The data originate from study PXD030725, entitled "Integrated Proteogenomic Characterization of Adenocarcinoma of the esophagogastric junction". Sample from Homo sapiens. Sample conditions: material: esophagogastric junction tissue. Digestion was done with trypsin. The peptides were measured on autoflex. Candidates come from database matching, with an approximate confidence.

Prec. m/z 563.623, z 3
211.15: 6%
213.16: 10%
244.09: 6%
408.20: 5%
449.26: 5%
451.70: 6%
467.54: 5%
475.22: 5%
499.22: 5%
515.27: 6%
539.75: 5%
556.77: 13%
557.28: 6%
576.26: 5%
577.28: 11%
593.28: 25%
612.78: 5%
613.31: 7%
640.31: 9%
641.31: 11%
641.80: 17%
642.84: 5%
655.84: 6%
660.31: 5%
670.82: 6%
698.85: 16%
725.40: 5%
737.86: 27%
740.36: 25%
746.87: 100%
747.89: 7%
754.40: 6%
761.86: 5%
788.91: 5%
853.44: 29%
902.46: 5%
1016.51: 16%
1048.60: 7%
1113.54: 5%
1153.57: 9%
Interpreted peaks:
  475.22 y5-NH3+
  576.26 y6-NH3+
  577.28 y10++
  593.28 y6+
  640.31 internal-PLEHY
  641.80 y11++
  737.86 y13-H2O++
  740.36 y7+
  746.87 y13++
  853.44 y8+
  1016.51 y9+
  1153.57 y10+
Hits:
  PVPLEHYLFTGNSSK [99%]
Intensity explained: 60% | Bonds covered: 7 of 14 | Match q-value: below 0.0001 | From protein: Superkiller complex protein 2 (SKIC2, Q15477) | Protein positions: 484-498 | Taxon: Homo sapiens | Neutral mass: 1687.847 Da